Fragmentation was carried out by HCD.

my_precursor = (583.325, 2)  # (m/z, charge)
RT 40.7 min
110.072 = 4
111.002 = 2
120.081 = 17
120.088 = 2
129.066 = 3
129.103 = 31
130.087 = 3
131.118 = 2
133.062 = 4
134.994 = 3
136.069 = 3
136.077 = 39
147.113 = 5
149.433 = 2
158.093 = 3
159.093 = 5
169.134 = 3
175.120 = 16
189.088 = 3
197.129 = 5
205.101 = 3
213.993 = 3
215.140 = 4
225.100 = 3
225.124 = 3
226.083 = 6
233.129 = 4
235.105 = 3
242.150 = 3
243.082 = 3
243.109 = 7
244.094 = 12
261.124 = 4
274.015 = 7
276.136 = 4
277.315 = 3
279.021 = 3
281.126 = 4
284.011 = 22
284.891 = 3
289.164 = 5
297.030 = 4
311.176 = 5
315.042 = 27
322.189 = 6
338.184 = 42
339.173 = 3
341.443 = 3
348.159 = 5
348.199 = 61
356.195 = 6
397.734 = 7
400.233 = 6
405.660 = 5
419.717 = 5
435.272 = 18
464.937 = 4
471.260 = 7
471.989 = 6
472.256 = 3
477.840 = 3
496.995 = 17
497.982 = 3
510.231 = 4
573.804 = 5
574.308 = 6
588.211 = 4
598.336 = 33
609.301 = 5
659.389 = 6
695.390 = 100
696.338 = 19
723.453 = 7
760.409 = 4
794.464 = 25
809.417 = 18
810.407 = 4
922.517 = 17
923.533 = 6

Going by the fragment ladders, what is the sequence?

With m/z 583.325 and charge 2+, the precursor has a neutral mass of 1164.635 Da.

The y series goes from the C-terminus, and its starting value is water plus a proton (19.018):
y1 175.120: +156.102 = R
y2 322.189: +147.069 = F
y3 435.272: +113.083 = L/I
y4 598.336: +163.064 = Y
y5 695.390: +97.054 = P
y6 794.464: +99.074 = V
Gap between the last y ion and the whole peptide (MH+): 371.18 = a stretch that the mass alone does not identify

Here is the b series, read from the N-terminus and starting from a proton (1.007):
b2 244.094: +243.087 = a gap, perhaps D + Q, or E + N, or G + W
b4 471.260: +227.166 = a gap, perhaps K + V

b 244.094 plus y 794.464 differs from the neutral mass plus two protons by 128.09 = K

Putting the steps together: [gap 243.087]KVPYLFR. This is not a full sequence. L is written for L/I.

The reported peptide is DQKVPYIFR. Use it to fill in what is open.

243.087: DQ, 243.086 by calculation
The whole peptide comes to 1164.629 Da, against 1164.635 measured.

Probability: 99%
Fragment assignments: {"y1": 175.120, "y2": 322.189, "y3": 435.272, "y4": 598.336, "y5": 695.390, "y5++": 348.199, "y6": 794.464, "y6++": 397.734, "b2": 244.094, "b4": 471.260, "y1-NH3": 158.093, "b2-H2O": 226.083, "internal-VP-CO": 169.134, "internal-VP": 197.129, "internal-PY-CO": 233.129, "internal-PY": 261.124, "imm(F)": 120.081, "imm(Y)": 136.077}